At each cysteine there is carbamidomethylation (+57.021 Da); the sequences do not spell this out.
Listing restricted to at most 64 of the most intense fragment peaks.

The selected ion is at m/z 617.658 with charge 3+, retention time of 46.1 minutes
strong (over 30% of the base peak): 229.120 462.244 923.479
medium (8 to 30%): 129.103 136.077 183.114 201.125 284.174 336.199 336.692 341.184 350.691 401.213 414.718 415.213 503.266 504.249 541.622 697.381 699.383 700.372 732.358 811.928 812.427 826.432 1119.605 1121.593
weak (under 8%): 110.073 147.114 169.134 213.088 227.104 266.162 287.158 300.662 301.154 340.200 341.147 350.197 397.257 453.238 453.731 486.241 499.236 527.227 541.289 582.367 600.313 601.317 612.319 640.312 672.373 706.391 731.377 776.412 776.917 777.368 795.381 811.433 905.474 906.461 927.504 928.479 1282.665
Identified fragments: 110.07 = imm H; 129.10 = y1-H2O; 136.08 = imm Y; 147.11 = y1; 201.13 = a2; 213.09 = internal-DP; 227.10 = internal-PE; 229.12 = b2; 266.16 = y2-H2O; 284.17 = y2; 341.15 = internal-PEN; 341.18 = internal-PN[Deamidated]K; 397.26 = y3; 415.21 = b7++; 453.24 = y7-H2O++; 453.73 = y7-NH3++; 462.24 = y7++; 503.27 = y8-NH3++; 504.25 = internal-PN[Deamidated]KY; 527.23 = internal-PENW; 541.62 = y13+++; 640.31 = internal-PENWL; 697.38 = y5; 700.37 = internal-PN[Deamidated]KYPV; 732.36 = b6; 777.37 = internal-PENWLH; 811.93 = y13++; 812.43 = y13++ isotope; 826.43 = y6; 905.47 = y7-H2O; 906.46 = y7-NH3; 923.48 = y7; 928.48 = b8; 1119.61 = y9; 1282.67 = y10
Interpretation: LDPN[Deamidated]KYPVPENWLHK (0.99)
Modifications: deamidation on N4
Explained intensity: 72%
Organism: Homo sapiens
Order not fixed by the main ion series: L1-D2, P3-K5, N11-W12

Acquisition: The material is from Homo sapiens. Peptides were generated by digestion with trypsin. Spectra were acquired by HCD fragmentation.